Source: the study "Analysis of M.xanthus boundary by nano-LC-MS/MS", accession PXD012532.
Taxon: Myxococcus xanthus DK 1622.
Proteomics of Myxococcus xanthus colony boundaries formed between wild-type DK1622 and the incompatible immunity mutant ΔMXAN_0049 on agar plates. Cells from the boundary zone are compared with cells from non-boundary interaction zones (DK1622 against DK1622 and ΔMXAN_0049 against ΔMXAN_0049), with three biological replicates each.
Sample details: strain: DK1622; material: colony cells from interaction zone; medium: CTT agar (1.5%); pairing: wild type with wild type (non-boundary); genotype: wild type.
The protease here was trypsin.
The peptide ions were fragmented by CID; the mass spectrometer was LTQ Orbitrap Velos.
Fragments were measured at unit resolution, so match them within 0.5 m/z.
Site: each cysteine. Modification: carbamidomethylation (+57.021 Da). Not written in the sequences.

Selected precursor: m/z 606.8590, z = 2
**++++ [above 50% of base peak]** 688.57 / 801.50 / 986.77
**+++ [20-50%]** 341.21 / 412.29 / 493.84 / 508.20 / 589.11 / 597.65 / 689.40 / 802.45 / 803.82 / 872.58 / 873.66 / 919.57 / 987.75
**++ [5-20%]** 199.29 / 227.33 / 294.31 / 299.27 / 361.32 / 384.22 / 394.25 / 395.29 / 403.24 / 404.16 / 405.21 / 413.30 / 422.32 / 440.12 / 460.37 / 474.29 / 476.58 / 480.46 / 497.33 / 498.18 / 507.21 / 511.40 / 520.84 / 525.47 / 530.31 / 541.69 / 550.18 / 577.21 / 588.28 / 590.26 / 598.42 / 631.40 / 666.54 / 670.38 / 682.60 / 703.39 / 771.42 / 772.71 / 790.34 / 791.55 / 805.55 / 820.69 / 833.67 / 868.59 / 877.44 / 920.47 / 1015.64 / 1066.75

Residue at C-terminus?
K (lysine).

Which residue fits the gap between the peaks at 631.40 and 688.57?
The step is 57.17; glycine (G) has residue mass 57.02 and matches it.

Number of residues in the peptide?
Peptide length = 11 residues.

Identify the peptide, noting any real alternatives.
LLNALGTHVFK
Probability correct: 0.99

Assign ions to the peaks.
199.29 a2; 227.33 b2; 294.31 y2; 341.21 b3; 384.22 a4; 394.25 b4-H2O; 395.29 b4-NH3; 412.29 b4; 413.30 b4 13C; 460.37 b9²⁺; 493.84 y9²⁺; 497.33 a5; 525.47 b5; 530.31 y4; 597.65 precursor-H2O²⁺; 631.40 y5; 666.54 b7-NH3; 670.38 y6-H2O; 688.57 y6; 689.40 y6 13C; 801.50 y7; 872.58 y8; 919.57 b9; 920.47 b9 13C; 986.77 y9; 987.75 y9 13C; 1066.75 b10

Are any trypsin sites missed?
Missed sites: 0.